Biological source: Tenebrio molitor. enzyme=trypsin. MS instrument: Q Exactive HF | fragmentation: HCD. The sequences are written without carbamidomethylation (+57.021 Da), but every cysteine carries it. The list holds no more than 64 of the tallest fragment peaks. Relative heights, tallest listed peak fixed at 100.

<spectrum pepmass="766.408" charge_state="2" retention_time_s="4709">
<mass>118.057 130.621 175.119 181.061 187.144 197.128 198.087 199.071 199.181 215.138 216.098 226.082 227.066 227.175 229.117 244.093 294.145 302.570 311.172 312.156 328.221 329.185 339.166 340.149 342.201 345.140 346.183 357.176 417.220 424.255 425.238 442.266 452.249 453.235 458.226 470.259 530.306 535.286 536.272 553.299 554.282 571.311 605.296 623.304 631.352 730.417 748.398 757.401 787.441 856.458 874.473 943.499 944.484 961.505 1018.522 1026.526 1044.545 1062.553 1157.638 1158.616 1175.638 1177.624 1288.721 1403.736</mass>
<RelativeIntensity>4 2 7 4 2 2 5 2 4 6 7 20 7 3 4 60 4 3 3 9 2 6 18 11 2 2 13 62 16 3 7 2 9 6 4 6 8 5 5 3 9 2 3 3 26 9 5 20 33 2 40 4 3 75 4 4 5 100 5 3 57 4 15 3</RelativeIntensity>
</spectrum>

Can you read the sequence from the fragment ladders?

Converting the precursor at m/z 766.408 (2+) to neutral mass gives 1530.801 Da.

y ions, from the C-terminus, starting at water plus a proton (19.018):
y1 175.119: +156.101 = R
y3 346.183: +171.064 = maybe G + N; order not shown
y4 417.220: +71.037 = A
y5 530.306: +113.086 = L/I
y6 631.352: +101.046 = T
y7 730.417: +99.065 = V
y8 787.441: +57.024 = G
y9 874.473: +87.032 = S
y10 961.505: +87.032 = S
y11 1062.553: +101.048 = T
y12 1175.638: +113.085 = L/I
y13 1288.721: +113.083 = L/I
y14 1403.736: +115.015 = D
Intact peptide (MH+) less the final y ion: 128.07 = Q

With a proton (1.007) as the starting point, the b ladder from the N-terminus reads:
b2 244.093: +243.086 = maybe D + Q, or E + N, or G + W; order not shown
b3 357.176: +113.083 = L/I
b4 470.259: +113.083 = L/I
b5 571.311: +101.052 = T

The steps fix QDLLTSSGVTLA[gap 171.064]R, where a mass stands for residues that they leave open. I and L are not distinguished.

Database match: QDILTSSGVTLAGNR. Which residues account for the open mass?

GN weighs 171.064, for the gap of 171.064.
Total: 1530.800 Da calculated, 1530.801 Da from the precursor.

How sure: 0.99
What each peak is:
175.119  y1
187.144  internal LT-CO
197.128  internal LT-H2O
199.181  internal IL-CO
215.138  internal LT
216.098  a2
226.082  b2-H2O
227.066  b2-NH3
227.175  internal IL
229.117  internal DI
244.093  b2
328.221  internal ILT
329.185  a3
339.166  b3-H2O
340.149  b3-NH3
342.201  internal DIL
346.183  y3
357.176  b3
417.220  y4
442.266  a4
452.249  b4-H2O
453.235  b4-NH3
470.259  b4
530.306  y5
553.299  b5-H2O
554.282  b5-NH3
571.311  b5
631.352  y6
730.417  y7
757.401  parent-H2O++
787.441  y8
856.458  y9-H2O
874.473  y9
943.499  y10-H2O
944.484  y10-NH3
961.505  y10
1044.545  y11-H2O
1062.553  y11
1158.616  y12-NH3
1175.638  y12
1288.721  y13
1403.736  y14